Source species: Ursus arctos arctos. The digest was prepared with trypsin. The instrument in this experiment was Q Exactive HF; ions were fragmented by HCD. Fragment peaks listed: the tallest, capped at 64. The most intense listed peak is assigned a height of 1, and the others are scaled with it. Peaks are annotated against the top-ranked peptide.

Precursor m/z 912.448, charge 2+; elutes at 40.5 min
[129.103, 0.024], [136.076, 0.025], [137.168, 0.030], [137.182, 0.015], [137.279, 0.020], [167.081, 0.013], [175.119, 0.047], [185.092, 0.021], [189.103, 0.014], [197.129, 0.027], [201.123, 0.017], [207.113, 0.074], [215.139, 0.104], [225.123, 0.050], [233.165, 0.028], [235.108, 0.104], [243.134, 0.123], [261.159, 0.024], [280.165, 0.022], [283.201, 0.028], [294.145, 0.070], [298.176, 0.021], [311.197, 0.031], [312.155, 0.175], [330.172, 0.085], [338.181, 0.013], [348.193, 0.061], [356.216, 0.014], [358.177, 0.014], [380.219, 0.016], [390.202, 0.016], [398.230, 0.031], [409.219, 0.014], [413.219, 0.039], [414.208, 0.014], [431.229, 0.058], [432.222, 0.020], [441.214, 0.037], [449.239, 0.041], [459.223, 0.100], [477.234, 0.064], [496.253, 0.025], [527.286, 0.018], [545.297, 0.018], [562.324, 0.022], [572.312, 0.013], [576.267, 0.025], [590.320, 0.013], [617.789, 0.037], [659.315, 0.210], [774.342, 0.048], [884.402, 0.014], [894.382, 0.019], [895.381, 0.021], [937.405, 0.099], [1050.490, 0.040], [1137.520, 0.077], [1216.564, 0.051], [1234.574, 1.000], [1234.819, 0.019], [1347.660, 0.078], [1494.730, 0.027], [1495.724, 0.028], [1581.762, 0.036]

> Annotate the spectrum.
{"y1 +R": 175.119, "y2 +Y": 338.181, "y3 +A": 409.219, "y4 +S": 496.253, "y5 +Y": 659.315, "y6 +D": 774.342, "y7 +Y": 937.405, "y8 +L": 1050.490, "y9 +S": 1137.520, "y10 +P": 1234.574, "y10^2": 617.789, "y11 +L": 1347.660, "y12 +F": 1494.730, "y13 +S": 1581.762, "b2 +EL": 243.134, "b4 +SF": 477.234, "b5 +L": 590.320, "y10-H2O": 1216.564, "b2-H2O": 225.123, "b3-H2O": 312.155, "b4-H2O": 459.223, "b5-H2O": 572.312, "a2": 215.139, "a4": 449.239, "a5": 562.324, "internal PS-H2O": 167.081, "internal PS": 185.092, "internal LS": 201.123, "internal SF-CO": 207.113, "internal FL-CO": 233.165, "internal SF": 235.108, "internal FL": 261.159, "internal LPS-H2O": 280.165, "internal LPS": 298.176, "internal LSF": 348.193, "internal PSLYD": 576.267, "imm Y": 136.076, "y12 iso1": 1495.724}

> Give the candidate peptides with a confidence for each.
{"ELSFLPSLYDYSAYR": "99%"}

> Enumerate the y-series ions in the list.
y1, y2, y3, y4, y5, y6, y7, y8, y9, y10, y11, y12 and y13.

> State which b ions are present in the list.
b2, b4 and b5.

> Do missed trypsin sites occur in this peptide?
There are none.